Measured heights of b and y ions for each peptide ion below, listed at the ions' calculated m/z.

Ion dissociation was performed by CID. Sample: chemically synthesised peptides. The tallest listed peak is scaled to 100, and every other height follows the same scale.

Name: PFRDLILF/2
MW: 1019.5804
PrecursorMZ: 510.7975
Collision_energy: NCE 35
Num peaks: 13
166.086 17 y1
258.632 2 b4 2+
279.170 39 y2
315.174 5 b5 2+
371.716 17 b6 2+
392.254 3 y3
401.230 3 b3
428.258 100 b7 2+
516.257 3 b4
629.341 11 b5
742.425 76 b6
776.466 7 y6
855.509 39 b7

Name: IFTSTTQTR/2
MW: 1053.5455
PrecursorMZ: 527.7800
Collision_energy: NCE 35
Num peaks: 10
261.160 29 b2
276.167 7 y2
362.207 11 b3
397.704 4 y7 2+
404.225 4 y3
471.238 4 y8 2+
505.273 14 y4
606.321 11 y5
693.353 21 y6
794.400 100 y7

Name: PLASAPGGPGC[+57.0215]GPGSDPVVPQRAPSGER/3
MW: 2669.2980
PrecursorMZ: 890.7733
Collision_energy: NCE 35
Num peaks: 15
282.181 1 b3
440.250 4 b5
499.262 5 y9 2+
646.857 35 y12 2+
824.924 2 y16 2+
853.434 3 y17 2+
1010.487 7 y20 2+
1038.998 5 y21 2+
1067.508 4 y22 2+
1116.035 100 y23 2+
1151.553 7 y24 2+
1195.654 9 y11
1230.588 14 y26 2+
1292.707 7 y12
1378.606 7 b16

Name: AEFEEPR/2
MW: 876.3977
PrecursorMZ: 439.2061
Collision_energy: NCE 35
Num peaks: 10
201.087 42 b2
272.172 15 y2
339.166 34 y5 2+
348.155 8 b3
401.214 13 y3
403.688 3 y6 2+
477.198 5 b4
530.257 21 y4
606.241 6 b5
677.325 100 y5

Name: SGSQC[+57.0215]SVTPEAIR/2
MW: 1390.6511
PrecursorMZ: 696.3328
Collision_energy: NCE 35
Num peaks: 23
232.093 1 b3
288.203 2 y2
359.240 6 y3
360.151 3 b4
436.745 3 y8 2+
488.283 3 y4
516.761 3 y9 2+
520.182 7 b5
580.790 7 y10 2+
585.336 100 y5
607.214 5 b6
624.306 6 y11 2+
652.817 11 y12 2+
686.383 85 y6
706.282 5 b7
785.452 11 y7
807.330 26 b8
872.484 19 y8
904.383 2 b9
1032.514 15 y9
1033.426 8 b10
1104.463 3 b11
1217.547 8 b12

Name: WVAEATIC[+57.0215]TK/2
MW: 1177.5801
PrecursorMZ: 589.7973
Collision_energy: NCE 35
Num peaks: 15
286.155 23 b2
357.192 5 b3
408.191 7 y3
411.705 2 y7 2+
486.235 7 b4
521.275 7 y4
557.272 8 b5
622.323 12 y5
658.320 3 b6
693.360 15 y6
771.404 2 b7
822.403 13 y7
893.440 100 y8
992.508 3 y9
1032.482 2 b9

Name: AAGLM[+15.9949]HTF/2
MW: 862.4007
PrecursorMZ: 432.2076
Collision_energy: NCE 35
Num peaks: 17
143.081 23 b2
166.086 14 y1
200.103 10 b3
267.134 5 y2
313.187 13 b4
332.660 4 y5 2+
349.668 11 b7 2+
361.171 66 y6 2+
396.689 40 y7 2+
404.193 11 y3
460.222 5 b5
551.228 50 y4
597.281 4 b6
664.312 8 y5
698.329 20 b7
721.334 100 y6
792.371 3 y7

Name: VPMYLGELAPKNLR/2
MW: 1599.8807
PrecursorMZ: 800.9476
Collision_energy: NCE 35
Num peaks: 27
288.203 2 y2
328.169 2 b3
402.246 4 y3
470.782 2 y8 2+
491.232 8 b4
499.293 4 y9 2+
530.341 3 y4
555.835 8 y10 2+
600.328 2 b11 2+
604.316 12 b5
627.394 94 y5
637.367 27 y11 2+
661.338 3 b6
698.431 60 y6
702.887 23 y12 2+
713.892 2 b13 2+
751.413 84 y13 2+
790.380 6 b7
811.515 36 y7
903.464 15 b8
940.557 18 y8
974.502 25 b9
997.579 100 y9
1110.663 41 y10
1273.726 11 y11
1404.767 10 y12
1426.776 4 b13

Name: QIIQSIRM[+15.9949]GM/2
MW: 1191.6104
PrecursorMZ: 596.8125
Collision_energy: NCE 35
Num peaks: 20
207.080 4 y2
242.150 27 b2
312.154 2 y5 2+
354.115 16 y3
355.234 20 b3
419.699 23 y7 2+
476.241 30 y8 2+
483.293 11 b4
493.776 20 b8 2+
510.216 100 y4
522.287 50 b9 2+
532.783 12 y9 2+
570.325 9 b5
623.300 25 y5
683.409 9 b6
710.332 79 y6
838.391 46 y7
839.510 29 b7
951.475 48 y8
1043.567 4 b9

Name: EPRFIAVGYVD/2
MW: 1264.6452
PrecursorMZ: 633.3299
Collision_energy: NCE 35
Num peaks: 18
233.113 31 y2
396.177 4 y3
435.745 3 b8 2+
453.198 47 y4
517.277 68 b9 2+
520.282 2 y9 2+
530.272 2 b4
552.266 43 y5
566.811 100 b10 2+
568.809 2 y10 2+
623.304 14 y6
643.356 10 b5
714.393 16 b6
736.388 2 y7
813.462 58 b7
870.483 10 b8
883.456 1 y8
1033.547 53 b9